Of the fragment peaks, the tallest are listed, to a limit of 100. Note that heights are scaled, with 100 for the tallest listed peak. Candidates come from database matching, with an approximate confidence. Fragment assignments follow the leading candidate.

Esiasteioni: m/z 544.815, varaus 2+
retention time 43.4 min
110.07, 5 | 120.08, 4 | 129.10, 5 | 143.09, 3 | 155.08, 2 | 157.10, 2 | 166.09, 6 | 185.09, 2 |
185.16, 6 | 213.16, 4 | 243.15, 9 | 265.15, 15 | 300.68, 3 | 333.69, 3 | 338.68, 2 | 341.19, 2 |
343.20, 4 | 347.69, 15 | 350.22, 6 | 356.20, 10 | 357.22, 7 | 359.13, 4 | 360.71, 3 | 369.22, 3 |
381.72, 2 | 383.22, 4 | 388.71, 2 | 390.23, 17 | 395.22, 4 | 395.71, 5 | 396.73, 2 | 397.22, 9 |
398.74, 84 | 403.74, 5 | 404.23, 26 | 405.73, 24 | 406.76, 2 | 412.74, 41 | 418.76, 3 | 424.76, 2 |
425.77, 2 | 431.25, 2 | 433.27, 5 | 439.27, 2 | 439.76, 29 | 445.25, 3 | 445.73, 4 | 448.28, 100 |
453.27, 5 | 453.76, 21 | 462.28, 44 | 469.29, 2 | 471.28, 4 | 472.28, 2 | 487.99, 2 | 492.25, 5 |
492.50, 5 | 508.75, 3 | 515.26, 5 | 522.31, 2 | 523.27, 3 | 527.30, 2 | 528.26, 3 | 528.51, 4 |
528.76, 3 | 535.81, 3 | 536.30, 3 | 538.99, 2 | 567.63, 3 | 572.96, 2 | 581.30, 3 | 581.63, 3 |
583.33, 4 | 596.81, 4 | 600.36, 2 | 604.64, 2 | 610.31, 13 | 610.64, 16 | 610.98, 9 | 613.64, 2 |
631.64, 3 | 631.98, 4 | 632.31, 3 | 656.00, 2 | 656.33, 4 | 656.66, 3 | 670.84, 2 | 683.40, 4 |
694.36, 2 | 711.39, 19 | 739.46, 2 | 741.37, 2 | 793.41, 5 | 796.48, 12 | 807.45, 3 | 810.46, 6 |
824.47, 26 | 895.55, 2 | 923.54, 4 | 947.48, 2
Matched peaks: y1 +F = 166.09 | y2 +V = 265.15 | b2 +SP = 185.09 | b3 +R = 341.19 | b4 +K = 469.29 | b5 +N = 583.33 | b6 +Q = 711.39 | b6²⁺ = 356.20 | b7 +I = 824.47 | b7²⁺ = 412.74 | b8 +V = 923.54 | b8²⁺ = 462.28 | b6-NH3 = 694.36 | b6-NH3²⁺ = 347.69 | b7-NH3 = 807.45 | b7-H2O²⁺ = 403.74 | b7-NH3²⁺ = 404.23 | b8-H2O²⁺ = 453.27 | b8-NH3²⁺ = 453.76 | a2 = 157.10 | a6 = 683.40 | a7 = 796.48 | a8 = 895.55 | parent-H2O²⁺ = 535.81 | parent-NH3²⁺ = 536.30 | immonium F = 120.08
Assignment: SPRKNQIVF (0.99)
Elemental formula: C49H81N15O13 | Monoisotopic mass: 1087.6138 Da | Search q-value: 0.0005 | Species: Homo sapiens

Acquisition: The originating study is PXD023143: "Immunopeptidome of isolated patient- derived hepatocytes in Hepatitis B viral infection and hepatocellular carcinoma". This sample is of Homo sapiens origin. The sample: extract: HLA-I bound peptides (immunoprecipitation). Was there a digestion step? No, the peptides were measured without protease treatment. Run on Orbitrap Fusion Lumos, fragmented with HCD.